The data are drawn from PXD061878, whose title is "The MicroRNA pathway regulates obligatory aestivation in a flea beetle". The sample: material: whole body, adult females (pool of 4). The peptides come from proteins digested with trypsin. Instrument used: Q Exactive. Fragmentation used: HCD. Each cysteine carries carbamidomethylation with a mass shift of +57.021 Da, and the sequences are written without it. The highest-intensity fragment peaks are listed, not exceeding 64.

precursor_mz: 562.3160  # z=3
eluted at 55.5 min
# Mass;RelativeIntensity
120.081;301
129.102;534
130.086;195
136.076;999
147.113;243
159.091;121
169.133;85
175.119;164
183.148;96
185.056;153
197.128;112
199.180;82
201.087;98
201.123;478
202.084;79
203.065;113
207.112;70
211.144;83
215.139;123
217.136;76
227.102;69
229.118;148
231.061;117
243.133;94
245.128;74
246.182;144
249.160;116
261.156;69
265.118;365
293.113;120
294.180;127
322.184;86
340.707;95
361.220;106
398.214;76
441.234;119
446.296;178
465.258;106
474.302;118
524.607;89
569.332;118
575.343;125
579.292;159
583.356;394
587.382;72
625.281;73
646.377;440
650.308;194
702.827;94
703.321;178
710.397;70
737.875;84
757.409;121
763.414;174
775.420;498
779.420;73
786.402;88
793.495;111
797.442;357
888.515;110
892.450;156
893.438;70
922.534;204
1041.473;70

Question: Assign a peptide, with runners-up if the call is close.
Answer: DIKPLTEIEAESLVK
Estimated probability: 99%

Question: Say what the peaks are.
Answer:
129.102: y1-H2O
130.086: y1-NH3
147.113: y1
201.123: a2
215.139: y4-NH3++
229.118: b2
246.182: y2
441.234: int. PLTE
446.296: y4
575.343: y5
646.377: y6
757.409: y7-H2O
775.420: y7
779.420: b7-H2O
797.442: b7
888.515: y8

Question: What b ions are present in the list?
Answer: b2 and b7.

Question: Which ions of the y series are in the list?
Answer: y1, y2, y4, y5, y6, y7 and y8.

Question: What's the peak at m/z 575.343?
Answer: Peak at m/z 575.343, assigned y5: the last 5 residues (ESLVK), charge 1+.

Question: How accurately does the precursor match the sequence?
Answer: Since the calculated m/z is 562.3171, the error works out to -2.0 ppm.